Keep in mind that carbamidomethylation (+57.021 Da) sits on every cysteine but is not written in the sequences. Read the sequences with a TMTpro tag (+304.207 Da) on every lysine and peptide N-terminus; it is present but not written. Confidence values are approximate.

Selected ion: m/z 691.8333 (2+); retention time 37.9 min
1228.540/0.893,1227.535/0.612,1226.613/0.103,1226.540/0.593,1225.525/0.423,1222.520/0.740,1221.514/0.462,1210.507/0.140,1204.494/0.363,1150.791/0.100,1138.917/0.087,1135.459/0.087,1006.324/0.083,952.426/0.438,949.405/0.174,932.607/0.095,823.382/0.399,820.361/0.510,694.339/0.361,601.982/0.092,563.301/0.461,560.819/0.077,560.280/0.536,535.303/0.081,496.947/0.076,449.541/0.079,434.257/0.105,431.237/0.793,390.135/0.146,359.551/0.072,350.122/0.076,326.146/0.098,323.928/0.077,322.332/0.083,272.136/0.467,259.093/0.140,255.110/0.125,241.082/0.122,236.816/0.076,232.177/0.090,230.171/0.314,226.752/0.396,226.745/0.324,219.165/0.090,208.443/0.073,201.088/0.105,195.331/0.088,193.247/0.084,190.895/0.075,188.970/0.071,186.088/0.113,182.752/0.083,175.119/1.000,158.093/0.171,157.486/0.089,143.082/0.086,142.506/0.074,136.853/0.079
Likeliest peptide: EEMEEAANR
How sure: firm, 99%
Molecular formula: C49[13C]7H92N14[15N]2O22S
Matched intensity: 41%
Backbone bonds with an ion: 6 of 8
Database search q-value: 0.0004
Precursor neutral mass: 1381.652 Da
Ions assigned:
y1	175.119
y4	431.237
y5	560.280
y7	820.361
y2-NH3	272.136
b2	563.301
b5	952.426
b4	823.382
b3	694.339
y8	949.405
y1-NH3	158.093
int EME	390.135
b1	434.257
a2	535.303

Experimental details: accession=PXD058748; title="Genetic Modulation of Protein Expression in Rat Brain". Species of origin: Rattus norvegicus. Sample conditions: material: whole brain. Proteins were digested with trypsin. The fragmentation method was HCD, and the measurements were made on Orbitrap Fusion.